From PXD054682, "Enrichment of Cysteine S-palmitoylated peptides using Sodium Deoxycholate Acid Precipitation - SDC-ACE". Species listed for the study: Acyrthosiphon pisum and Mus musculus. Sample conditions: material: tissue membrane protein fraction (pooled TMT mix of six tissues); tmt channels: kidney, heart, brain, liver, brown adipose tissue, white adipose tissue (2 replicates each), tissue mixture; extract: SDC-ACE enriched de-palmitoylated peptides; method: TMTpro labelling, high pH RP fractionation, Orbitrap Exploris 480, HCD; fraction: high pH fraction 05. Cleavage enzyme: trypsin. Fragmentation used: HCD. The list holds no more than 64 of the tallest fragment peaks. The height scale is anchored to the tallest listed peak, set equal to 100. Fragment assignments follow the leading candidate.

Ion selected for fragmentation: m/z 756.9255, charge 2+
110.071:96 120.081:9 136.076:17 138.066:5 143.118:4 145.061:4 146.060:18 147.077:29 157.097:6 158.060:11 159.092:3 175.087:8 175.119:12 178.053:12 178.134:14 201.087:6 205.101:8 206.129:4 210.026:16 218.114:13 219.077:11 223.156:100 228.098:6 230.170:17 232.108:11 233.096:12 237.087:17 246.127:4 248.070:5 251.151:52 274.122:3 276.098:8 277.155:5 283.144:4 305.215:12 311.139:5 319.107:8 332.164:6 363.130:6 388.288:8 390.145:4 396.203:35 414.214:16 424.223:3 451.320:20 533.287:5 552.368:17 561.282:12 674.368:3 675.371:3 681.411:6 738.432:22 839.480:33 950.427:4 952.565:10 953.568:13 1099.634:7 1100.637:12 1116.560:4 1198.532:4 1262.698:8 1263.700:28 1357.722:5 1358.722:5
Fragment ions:
mz,ion
451.32,y1+
552.37,y2+
681.41,y3+
738.43,y4+
839.48,y5+
952.57,y6+
1099.63,y7+
1262.70,y8+
251.15,b2+
414.21,b3+
561.28,b4+
674.37,b5+
396.20,b3-H2O+
223.16,a2+
533.29,a4+
277.16,IY internal
283.14,YF-CO internal
311.14,YF internal
424.22,IYF internal
110.07,Imm-H
120.08,Imm-F
136.08,Imm-Y
305.22,whole tag
Interpretation: HIYFITGETK(tmtpro) [near certain]
PTMs: a TMTpro tag on K10
Chemical formula: C65[13C]7H110N14[15N]2O19
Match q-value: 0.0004
From protein: Heat shock protein HSP 90-alpha (Hsp90aa1, P07901)
Location: 491-500
Organism: Mus musculus
Measured neutral mass: 1511.836 Da
Residues whose order the peaks leave open: H1-I2